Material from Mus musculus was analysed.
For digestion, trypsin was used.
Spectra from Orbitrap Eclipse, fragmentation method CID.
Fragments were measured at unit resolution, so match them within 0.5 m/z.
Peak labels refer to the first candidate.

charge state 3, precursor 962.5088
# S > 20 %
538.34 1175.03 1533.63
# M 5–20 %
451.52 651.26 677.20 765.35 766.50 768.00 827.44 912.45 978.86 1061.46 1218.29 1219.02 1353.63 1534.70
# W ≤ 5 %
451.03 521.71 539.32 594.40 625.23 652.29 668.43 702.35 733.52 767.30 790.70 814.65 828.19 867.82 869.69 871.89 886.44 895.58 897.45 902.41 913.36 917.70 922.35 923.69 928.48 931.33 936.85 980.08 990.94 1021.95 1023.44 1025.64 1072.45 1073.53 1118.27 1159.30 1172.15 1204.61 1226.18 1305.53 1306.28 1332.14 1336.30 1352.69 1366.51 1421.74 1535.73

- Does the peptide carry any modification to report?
  Yes, the peptide carries a TMTpro tag on the N-terminus and a TMTpro tag on K19.

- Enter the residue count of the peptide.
  Length: 19 residues.

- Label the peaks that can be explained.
  538.34: y2 +SK[+304.2071], 651.26: y3 +I, 765.35: y4 +N, 912.45: y5 +F, 1025.64: y6 +L, 1352.69: y9 +PET, 677.20: y9++, 733.52: y10++ +L, 827.44: b4, 1305.53: b8, 1533.63: b10 +DL, 1061.46: b15++, 1175.03: b17++ +NI, 1218.29: b18++ +S, 978.86: b14-H2O++ or b14-NH3++, 539.32: y2 isotope, 652.29: y3 isotope, 913.36: y5 isotope, 1534.70: b10 isotope

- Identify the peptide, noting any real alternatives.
  [+304.2071]-YTEEPFSFDLPETLFNISK[+304.2071]
ID confidence: 0.99

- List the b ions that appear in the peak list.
  b4, b8, b10, b15, b17 and b18.

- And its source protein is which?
  Intraflagellar transport protein 122 homolog (Ift122, Q6NWV3), residues 902 to 920.